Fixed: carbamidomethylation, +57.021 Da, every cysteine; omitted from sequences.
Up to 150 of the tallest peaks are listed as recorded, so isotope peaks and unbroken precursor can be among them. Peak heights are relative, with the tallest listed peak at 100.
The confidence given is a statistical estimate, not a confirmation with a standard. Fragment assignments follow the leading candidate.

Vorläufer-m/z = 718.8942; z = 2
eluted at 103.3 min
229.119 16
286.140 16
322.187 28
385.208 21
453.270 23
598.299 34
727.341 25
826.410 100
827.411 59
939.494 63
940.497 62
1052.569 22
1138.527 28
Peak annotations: 322.19 (y2) | 598.30 (y4) | 727.34 (y5) | 826.41 (y6) | 939.49 (y7) | 1052.57 (y8) | 385.21 (b4) | 229.12 (internal-LD) | 286.14 (internal-GLD) | 827.41 (y6+i) | 940.50 (y7+i)
Proposed sequence: VGLDLLVEFEFR (99%)
Chemical formula: C68H105N15O19
Monoisotopic mass: 1435.7711 Da
Precursor mass error: +1.9 ppm
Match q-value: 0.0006
From protein: Laminin subunit alpha-2 (Lama2, Q60675)
Species: Mus musculus

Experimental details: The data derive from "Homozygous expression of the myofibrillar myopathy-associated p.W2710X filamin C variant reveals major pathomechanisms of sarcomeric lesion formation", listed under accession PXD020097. Derived from Mus musculus. The digesting enzyme was trypsin. The instrument in this experiment was Q Exactive.